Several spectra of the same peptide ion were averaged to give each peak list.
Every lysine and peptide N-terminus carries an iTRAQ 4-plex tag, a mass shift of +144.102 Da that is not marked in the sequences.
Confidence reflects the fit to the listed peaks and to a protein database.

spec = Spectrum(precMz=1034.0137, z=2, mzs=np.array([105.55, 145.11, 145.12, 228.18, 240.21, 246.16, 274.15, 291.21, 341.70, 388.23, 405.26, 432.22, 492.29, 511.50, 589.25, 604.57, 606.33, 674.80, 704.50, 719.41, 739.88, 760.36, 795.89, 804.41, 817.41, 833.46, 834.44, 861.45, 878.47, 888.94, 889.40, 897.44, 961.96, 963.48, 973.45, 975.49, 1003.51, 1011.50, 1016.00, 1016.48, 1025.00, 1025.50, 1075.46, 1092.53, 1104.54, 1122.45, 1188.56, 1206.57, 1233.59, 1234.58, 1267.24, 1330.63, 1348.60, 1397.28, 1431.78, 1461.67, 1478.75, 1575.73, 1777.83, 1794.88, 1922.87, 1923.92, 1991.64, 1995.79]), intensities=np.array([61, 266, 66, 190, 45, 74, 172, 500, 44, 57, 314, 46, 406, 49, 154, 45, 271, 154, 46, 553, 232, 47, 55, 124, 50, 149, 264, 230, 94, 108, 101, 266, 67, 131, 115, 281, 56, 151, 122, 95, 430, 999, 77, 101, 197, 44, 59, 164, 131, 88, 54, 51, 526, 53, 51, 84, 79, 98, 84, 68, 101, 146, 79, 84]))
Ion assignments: 145.11 is tag ion | 246.16 is a1 | 274.15 is b1 | 291.21 is y1 | 388.23 is y2-17 | 405.26 is y2 | 432.22 is a3 | 492.29 is y3 | 589.25 is b4 | 606.33 is y4 | 674.80 is b9^2+ | 719.41 is y5 | 739.88 is y10^2+ | 795.89 is y11-17^2+ | 804.41 is y11^2+ | 817.41 is y6-17 | 833.46 is a5 | 834.44 is y6 | 861.45 is b5 | 897.44 is y13^2+ | 963.48 is y7 | 975.49 is b6 | 1025.00 is precursor-18^2+ | 1025.50 is precursor-17^2+ | 1092.53 is y8 | 1104.54 is b7 | 1188.56 is y9-18 | 1206.57 is y9 | 1233.59 is b8 | 1348.60 is b9 | 1461.67 is b10 | 1478.75 is y10 | 1575.73 is b11
Top candidate: EGEEKNEEDLNSNK
Match probability: 99%
PTMs: only the fixed ones
Theoretical neutral mass: 2066.0129 Da
Bonds covered: 12 of 13
Order not fixed by the main ion series: G2-E3

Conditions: Material from Plasmodium falciparum was analysed. Spectra were acquired by HCD fragmentation.